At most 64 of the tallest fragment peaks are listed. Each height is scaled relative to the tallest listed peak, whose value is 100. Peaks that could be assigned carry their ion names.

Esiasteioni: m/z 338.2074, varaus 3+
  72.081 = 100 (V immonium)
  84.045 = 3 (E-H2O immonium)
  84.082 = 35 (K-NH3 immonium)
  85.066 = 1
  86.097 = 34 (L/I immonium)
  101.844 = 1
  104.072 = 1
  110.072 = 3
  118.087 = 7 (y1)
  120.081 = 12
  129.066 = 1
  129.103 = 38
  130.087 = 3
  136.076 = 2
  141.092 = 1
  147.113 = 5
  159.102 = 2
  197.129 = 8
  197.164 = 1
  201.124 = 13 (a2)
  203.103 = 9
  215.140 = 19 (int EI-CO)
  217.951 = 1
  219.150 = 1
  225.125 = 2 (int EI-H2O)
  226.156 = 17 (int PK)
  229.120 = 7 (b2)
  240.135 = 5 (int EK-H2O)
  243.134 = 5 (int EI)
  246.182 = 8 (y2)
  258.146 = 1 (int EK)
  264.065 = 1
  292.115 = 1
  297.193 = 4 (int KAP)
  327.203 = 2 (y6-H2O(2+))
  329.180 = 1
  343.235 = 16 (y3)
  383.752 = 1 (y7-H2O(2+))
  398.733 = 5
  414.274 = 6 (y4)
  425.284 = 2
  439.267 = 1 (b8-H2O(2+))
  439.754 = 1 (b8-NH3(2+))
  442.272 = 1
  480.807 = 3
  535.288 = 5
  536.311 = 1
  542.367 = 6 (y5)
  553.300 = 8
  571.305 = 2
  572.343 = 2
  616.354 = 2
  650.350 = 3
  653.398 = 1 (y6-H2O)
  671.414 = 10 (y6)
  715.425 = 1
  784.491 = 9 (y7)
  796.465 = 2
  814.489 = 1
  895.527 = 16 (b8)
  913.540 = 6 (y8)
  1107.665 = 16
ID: VEIEKAPKV
Certainty: almost certain, 99%
PTMs: none
Error: +3.9 ppm
Cleavages seen: 8 of 8
From protein: NADH-ubiquinone oxidoreductase 75 kDa subunit, mitochondrial (NDUFS1, P28331)
Location: 80-88
Neutral mass: 1011.600 Da

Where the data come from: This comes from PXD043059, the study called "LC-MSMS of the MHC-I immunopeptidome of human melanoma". Origin (species): Homo sapiens. Experimental condition: extract: MHC class I immunoprecipitated peptides. The peptides went into the measurement without being digested by a protease. The mass spectrometer used for acquisition was orbitrap.